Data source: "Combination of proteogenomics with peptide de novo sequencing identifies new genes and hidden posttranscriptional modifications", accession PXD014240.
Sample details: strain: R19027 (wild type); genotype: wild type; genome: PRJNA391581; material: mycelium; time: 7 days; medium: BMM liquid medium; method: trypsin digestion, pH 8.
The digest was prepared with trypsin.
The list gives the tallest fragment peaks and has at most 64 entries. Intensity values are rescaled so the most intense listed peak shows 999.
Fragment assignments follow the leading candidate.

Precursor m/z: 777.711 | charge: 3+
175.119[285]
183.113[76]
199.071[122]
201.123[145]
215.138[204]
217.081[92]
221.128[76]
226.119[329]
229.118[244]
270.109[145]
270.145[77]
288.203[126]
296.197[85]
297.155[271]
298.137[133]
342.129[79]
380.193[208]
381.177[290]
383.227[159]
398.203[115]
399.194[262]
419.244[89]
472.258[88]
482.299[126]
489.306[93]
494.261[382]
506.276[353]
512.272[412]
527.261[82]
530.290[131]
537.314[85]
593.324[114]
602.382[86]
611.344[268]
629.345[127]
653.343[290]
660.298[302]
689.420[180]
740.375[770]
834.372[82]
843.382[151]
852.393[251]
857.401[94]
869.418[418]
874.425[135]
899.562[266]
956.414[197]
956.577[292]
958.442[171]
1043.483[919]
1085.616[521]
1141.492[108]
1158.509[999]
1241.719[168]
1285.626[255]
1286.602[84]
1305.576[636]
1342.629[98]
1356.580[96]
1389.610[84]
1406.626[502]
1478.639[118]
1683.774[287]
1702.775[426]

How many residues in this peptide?
Residues: 22.

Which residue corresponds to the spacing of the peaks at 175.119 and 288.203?
The gap comes to 113.084. The residue that fits is leucine or isoleucine (L/I), residue mass 113.084.

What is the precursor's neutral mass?
With 1.00728 as the proton mass, (m/z − 1.00728) × 3 = 2330.111 Da.

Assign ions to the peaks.
175.119 -> y1; 288.203 -> y2; 419.244 -> y3; 506.276 -> y4; 653.343 -> y5; 740.375 -> y6; 869.418 -> y7; 1043.483 -> y9; 1158.509 -> y10; 1305.576 -> y11; 1406.626 -> y12; 1702.775 -> y16; 217.081 -> b2; 629.345 -> b6; 852.393 -> y7-NH3; 1141.492 -> y10-NH3; 1389.610 -> y12-NH3; 843.382 -> y16-NH3++; 199.071 -> b2-H2O; 298.137 -> b3-H2O; 512.272 -> b5-H2O; 611.344 -> b6-H2O; 183.113 -> internal VT-H2O; 201.123 -> internal VT; 215.138 -> internal TL; 226.119 -> internal PGA; 297.155 -> internal PGAA; 398.203 -> internal PGAAT

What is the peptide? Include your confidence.
ESVTLVPGAATFDSSESFSMIR [99%]
Likely also present: IDVGYTAHPTMVGPDELAGVEGPLSITAAVK (4+, m/z 777.90): 229.118 -> b2; 489.306 -> y5; 689.420 -> y7; 956.577 -> y10; 1085.616 -> y11; 1285.626 -> b12; 1683.774 -> b16